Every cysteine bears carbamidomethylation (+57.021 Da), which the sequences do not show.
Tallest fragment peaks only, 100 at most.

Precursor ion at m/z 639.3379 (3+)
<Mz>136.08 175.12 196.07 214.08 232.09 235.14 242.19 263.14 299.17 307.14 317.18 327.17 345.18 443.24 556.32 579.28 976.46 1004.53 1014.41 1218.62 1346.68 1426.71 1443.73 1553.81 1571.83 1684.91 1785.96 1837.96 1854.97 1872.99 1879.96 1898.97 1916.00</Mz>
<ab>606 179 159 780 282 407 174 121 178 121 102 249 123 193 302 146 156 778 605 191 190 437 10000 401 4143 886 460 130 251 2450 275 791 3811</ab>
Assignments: y(1) at 175.12; y(4) at 443.24; y(5) at 556.32; y(8) at 1004.53; y(10) at 1218.62; y(11) at 1346.68; y(12) at 1443.73; y(13) at 1571.83; y(14) at 1684.91; y(15) at 1785.96; b(2) at 232.09; b(3) at 345.18; y(12)-NH3 at 1426.71; b(2)-H2O at 214.08; b(3)-H2O at 327.17; b(13)-NH3 at 1553.81; a(3) at 317.18; p at 1916.00; internal IK at 242.19; immonium Y at 136.08
Likeliest peptide: (+43.01)-STIKPQVDRYELPNGR
Chance of being right: 0.85
Mods: carbamylation on the N-terminus
Calculated monoisotopic mass: 1914.9912 Da
Precursor error: +0.4 ppm
Share of listed intensity explained: 81%
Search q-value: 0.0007
Protein's organism: Nematostella vectensis
Neutral mass: 1914.992 Da

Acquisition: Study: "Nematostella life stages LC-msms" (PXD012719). Biological source: Nematostella vectensis. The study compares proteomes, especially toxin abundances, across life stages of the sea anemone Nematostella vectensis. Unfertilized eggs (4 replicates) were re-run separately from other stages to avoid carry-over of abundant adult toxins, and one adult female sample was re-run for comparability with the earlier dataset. The digestion used trypsin. Data were collected on Q Exactive. These are deconvoluted peaks, so an ion of higher charge, the precursor included, can appear at its 1+ m/z.